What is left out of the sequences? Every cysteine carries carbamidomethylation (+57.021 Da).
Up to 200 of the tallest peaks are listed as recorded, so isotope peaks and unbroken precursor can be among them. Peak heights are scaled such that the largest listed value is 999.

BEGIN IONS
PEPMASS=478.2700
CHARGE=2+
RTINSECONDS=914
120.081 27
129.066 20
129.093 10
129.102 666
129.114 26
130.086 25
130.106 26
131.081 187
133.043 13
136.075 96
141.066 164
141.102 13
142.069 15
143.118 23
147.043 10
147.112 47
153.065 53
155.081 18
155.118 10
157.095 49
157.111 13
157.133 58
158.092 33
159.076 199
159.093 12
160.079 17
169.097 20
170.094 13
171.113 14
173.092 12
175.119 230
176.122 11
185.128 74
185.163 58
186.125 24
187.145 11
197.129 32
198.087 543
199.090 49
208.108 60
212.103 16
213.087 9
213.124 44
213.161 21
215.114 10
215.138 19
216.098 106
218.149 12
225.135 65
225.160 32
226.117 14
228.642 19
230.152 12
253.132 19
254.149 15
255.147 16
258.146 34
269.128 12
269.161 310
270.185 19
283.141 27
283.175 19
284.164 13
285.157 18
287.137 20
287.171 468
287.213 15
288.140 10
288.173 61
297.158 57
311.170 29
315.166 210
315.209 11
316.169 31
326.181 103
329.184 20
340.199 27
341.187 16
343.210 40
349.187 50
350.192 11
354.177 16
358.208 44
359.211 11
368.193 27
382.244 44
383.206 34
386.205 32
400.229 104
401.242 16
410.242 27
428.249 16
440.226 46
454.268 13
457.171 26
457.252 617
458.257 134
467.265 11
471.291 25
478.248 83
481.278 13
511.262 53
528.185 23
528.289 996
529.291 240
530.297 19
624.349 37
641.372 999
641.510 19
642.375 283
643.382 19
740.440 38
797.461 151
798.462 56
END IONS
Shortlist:
  GTGVIAGGPAR - 0.99
PTMs: none; Formula: C40H70N14O13; Error: +0.8 ppm; Matched intensity: 73%; Backbone bonds with an ion: 8 of 10; Observed mass: 954.525 Da; Residues whose order the peaks leave open: G1-T2, P9-A10
Annotation:
- 129.066: internal AG
- 129.114: immonium R
- 131.081: a2
- 141.066: b2-H2O
- 141.102: internal PA-CO
- 142.069: b2-H2O 13C
- 155.081: internal GP
- 157.133: internal IA-CO
- 158.092: y1-NH3
- 159.076: b2
- 160.079: b2 13C
- 169.097: internal PA
- 175.119: y1
- 176.122: y1 13C
- 185.128: internal IA
- 185.163: internal VI-CO
- 198.087: b3-H2O
- 199.090: b3-H2O 13C
- 212.103: internal GGP
- 213.161: internal VI
- 216.098: b3
- 226.117: internal GPA
- 258.146: internal TGV
- 283.141: internal AGGP
- 287.171: a4
- 288.173: a4 13C
- 297.158: b4-H2O
- 315.166: b4
- 316.169: b4 13C
- 326.181: y3-NH3
- 343.210: y3
- 383.206: y4-NH3
- 400.229: y4
- 410.242: b5-H2O
- 428.249: b5
- 440.226: y5-NH3
- 457.252: y5
- 458.257: y5 13C
- 481.278: b6-H2O
- 511.262: y6-NH3
- 528.289: y6
- 529.291: y6 13C
- 530.297: y6 13C2
- 624.349: y7-NH3
- 641.372: y7
- 642.375: y7 13C
- 643.382: y7 13C2
- 740.440: y8
- 797.461: y9
- 798.462: y9 13C

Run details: The digesting enzyme was trypsin. Mass spectrometer: Q Exactive HF. Fragmentation method: HCD.